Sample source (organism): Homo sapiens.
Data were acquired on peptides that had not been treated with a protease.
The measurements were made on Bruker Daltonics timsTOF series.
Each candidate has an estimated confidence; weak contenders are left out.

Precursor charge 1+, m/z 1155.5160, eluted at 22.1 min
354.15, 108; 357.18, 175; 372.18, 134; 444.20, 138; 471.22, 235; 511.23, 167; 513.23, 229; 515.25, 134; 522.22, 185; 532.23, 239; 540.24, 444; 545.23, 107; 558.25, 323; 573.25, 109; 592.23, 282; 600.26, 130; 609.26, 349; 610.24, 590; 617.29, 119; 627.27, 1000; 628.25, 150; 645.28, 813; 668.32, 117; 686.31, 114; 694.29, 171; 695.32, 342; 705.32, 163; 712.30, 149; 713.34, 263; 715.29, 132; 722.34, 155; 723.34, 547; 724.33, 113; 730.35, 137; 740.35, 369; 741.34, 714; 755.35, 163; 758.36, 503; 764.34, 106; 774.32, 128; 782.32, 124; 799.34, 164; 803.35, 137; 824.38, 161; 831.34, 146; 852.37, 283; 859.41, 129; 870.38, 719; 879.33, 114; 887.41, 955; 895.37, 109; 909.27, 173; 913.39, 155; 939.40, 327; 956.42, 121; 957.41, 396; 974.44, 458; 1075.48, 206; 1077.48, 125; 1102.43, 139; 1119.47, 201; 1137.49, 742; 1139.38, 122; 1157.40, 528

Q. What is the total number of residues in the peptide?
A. Its length is 10 residues.

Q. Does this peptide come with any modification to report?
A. Negative.

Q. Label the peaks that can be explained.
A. 511.23: y4, 712.30: y6, 799.34: y7, 913.39: y8, 357.18: b3, 444.20: b4, 558.25: b5, 645.28: b6, 758.36: b7, 887.41: b8, 974.44: b9, 694.29: y6-H2O, 782.32: y7-NH3, 895.37: y8-H2O, 540.24: b5-H2O, 627.27: b6-H2O, 628.25: b6-NH3, 740.35: b7-H2O, 741.34: b7-NH3, 870.38: b8-NH3, 956.42: b9-H2O, 957.41: b9-NH3, 617.29: a6, 859.41: a8, 1137.49: precursor-H2O

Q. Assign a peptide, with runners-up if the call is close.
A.
1. ELNSNSLESY (prob. 0.99)

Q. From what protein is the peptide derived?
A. Tetratricopeptide repeat protein 14 (TTC14, Q96N46), residues 238 to 247.

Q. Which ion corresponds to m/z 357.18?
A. The peak at m/z 357.18 is the ion b3, which here means the first 3 residues (ELN), charge 1+.

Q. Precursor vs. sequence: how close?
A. We calculate m/z 1155.5164, so the error is -0.4 ppm.

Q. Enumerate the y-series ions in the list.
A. y4, y6, y7 and y8.